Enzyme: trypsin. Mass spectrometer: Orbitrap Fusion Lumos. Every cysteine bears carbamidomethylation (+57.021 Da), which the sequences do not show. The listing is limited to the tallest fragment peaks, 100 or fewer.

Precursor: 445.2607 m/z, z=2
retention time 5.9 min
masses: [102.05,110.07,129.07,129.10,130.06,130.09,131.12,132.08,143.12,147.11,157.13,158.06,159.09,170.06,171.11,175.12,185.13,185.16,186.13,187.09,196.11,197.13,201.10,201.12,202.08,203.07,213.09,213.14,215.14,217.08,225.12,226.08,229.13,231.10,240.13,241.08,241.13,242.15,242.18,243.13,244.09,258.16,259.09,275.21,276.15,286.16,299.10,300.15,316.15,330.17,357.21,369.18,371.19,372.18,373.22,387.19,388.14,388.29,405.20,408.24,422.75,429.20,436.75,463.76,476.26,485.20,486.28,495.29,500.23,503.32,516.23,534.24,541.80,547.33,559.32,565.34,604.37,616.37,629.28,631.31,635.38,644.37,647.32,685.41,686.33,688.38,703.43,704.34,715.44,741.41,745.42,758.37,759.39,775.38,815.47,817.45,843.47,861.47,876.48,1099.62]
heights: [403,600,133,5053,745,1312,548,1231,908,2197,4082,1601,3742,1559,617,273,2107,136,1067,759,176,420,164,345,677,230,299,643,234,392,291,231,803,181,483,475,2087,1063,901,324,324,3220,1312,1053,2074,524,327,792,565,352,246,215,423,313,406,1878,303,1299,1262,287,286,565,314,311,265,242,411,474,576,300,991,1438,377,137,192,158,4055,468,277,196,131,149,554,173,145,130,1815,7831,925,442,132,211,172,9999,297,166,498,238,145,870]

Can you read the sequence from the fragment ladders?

Neutral mass 888.507 Da (precursor m/z 445.2607, 2+).

y series, C-terminal residue first, counted from water plus a proton (19.018):
y1 147.11: +128.09 = K
y2 275.21: +128.10 = K
y3 388.29: +113.08 = L/I
y4 503.32: +115.03 = D
y5 604.37: +101.05 = T
y6 703.43: +99.06 = V
The whole peptide (MH+) lies 186.08 above the last y ion, matching W

The spectrum is assigned to WVTDLKK, calculated mass 888.507 Da. Telling L from I takes more than these masses.

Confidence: high, 99%
Fragment assignments: 129.10 [y1-H2O], 130.09 [y1-NH3], 147.11 [y1], 159.09 [immonium W], 258.16 [a2], 275.21 [y2], 286.16 [b2], 316.15 [int(VTD)], 330.17 [int(TDL)], 357.21 [int(DLK)], 388.29 [y3], 436.75 [parent-NH3++], 503.32 [y4], 604.37 [y5], 703.43 [y6]